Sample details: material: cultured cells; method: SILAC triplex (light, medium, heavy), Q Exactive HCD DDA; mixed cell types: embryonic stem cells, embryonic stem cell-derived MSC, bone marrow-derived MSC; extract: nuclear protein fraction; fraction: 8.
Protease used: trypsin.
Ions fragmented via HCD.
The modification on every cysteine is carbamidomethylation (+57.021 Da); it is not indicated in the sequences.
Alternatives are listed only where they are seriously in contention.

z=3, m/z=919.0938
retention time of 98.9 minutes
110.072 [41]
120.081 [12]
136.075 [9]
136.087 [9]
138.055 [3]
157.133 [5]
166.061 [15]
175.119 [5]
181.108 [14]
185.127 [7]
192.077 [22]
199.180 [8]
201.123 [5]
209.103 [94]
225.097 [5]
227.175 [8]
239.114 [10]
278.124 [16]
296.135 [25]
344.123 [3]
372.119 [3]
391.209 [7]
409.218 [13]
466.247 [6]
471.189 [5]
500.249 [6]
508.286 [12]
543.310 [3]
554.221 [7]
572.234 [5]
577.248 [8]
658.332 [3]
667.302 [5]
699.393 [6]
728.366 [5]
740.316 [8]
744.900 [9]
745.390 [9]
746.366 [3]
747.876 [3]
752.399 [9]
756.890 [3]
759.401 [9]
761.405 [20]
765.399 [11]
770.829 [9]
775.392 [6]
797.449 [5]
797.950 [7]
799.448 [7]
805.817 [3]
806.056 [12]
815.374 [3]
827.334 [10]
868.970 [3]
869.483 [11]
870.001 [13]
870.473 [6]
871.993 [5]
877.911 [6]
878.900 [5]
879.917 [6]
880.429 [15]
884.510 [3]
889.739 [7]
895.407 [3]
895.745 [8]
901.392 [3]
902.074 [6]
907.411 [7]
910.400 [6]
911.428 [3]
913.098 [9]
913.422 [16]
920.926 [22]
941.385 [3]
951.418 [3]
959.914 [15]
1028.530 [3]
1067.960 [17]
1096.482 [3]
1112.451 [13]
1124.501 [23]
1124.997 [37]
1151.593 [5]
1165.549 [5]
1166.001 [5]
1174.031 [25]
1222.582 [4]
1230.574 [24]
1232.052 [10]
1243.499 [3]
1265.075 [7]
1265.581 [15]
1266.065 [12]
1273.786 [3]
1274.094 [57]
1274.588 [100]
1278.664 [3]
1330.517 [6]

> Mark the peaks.
110.072,Imm-H
120.081,Imm-F
136.075,Imm-Y
175.119,y1
181.108,a2
201.123,int(SL)
209.103,b2
225.097,int(HS)
278.124,b3-H2O
296.135,b3
391.209,b4-H2O
409.218,b4
508.286,b5
577.248,y5
740.316,y6
747.876,b14-H2O++
756.890,b14++
827.334,y7
895.407,y24+++
895.745,y24+++ iso1
913.098,prec-H2O+++
913.422,prec-NH3+++
941.385,y8
951.418,y17-NH3++
959.914,y17++
1067.960,y19++
1112.451,y10
1124.501,y20++
1124.997,y20++ iso1
1174.031,y21++
1230.574,y22++
1243.499,y11
1265.075,y23-H2O++
1265.581,y23-NH3++
1274.094,y23++
1274.588,y23++ iso1
1278.664,b12
1330.517,y12

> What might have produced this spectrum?
AHSLVLTDREGVFSMGNNSYGQCGR [confident]